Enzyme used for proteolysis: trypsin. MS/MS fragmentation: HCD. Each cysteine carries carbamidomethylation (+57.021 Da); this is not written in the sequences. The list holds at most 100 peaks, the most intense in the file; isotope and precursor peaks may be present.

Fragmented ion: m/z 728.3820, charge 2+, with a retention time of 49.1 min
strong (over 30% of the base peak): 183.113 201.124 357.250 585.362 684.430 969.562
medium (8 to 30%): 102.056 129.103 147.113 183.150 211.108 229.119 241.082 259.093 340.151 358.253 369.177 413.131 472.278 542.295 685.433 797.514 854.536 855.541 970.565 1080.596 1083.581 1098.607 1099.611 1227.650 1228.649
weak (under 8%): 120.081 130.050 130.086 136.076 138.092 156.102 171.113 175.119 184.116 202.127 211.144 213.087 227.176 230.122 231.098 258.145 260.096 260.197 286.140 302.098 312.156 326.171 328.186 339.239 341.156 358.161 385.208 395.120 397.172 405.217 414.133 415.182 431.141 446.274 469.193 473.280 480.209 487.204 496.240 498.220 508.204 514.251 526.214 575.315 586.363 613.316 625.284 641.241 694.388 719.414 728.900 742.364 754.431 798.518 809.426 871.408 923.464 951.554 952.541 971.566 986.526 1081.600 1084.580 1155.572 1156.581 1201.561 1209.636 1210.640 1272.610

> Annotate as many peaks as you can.
147.113 y(1) | 260.197 y(2) | 357.250 y(3) | 472.278 y(4) | 585.362 y(5) | 684.430 y(6) | 797.514 y(7) | 854.536 y(8) | 969.562 y(9) | 1098.607 y(10) | 1227.650 y(11) | 229.119 b(2) | 358.161 b(3) | 487.204 b(4) | 871.408 b(8) | 129.103 y(1)-H2O | 130.086 y(1)-NH3 | 339.239 y(3)-H2O | 951.554 y(9)-H2O | 952.541 y(9)-NH3 | 1080.596 y(10)-H2O | 1209.636 y(11)-H2O | 211.108 b(2)-H2O | 340.151 b(3)-H2O | 469.193 b(4)-H2O | 641.241 b(6)-H2O | 102.056 a(1) | 201.124 a(2) | 171.113 internal-GI | 183.150 internal-PL-CO | 211.144 internal-PL | 213.087 internal-DP | 231.098 internal-EE-CO | 241.082 internal-EE-H2O | 259.093 internal-EE | 286.140 internal-N[Deamidated]GI | 302.098 internal-EN[Deamidated]G | 326.171 internal-LDP | 328.186 internal-VLD | 385.208 internal-N[Deamidated]GIV | 415.182 internal-EN[Deamidated]GI | 431.141 internal-EEN[Deamidated]G | 202.127 a(2) M+1 | 230.122 b(2) M+1 | 260.096 internal-EE M+1 | 341.156 b(3)-H2O M+1 | 358.253 y(3) M+1 | 473.280 y(4) M+1 | 586.363 y(5) M+1 | 685.433 y(6) M+1 | 798.518 y(7) M+1 | 855.541 y(8) M+1 | 970.565 y(9) M+1 | 971.566 y(9) M+2 | 1081.600 y(10)-H2O M+1 | 1099.611 y(10) M+1 | 1210.640 y(11)-H2O M+1 | 1228.649 y(11) M+1

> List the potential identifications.
EVEEN[Deamidated]GIVLDPLK (prob. 0.99)

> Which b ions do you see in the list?
b2, b3, b4 and b8.

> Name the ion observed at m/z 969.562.
m/z 969.562 is assigned as y(9), that is, the last 9 residues (NGIVLDPLK), charge 1+.

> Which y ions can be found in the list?
y1, y2, y3, y4, y5, y6, y7, y8, y9, y10 and y11.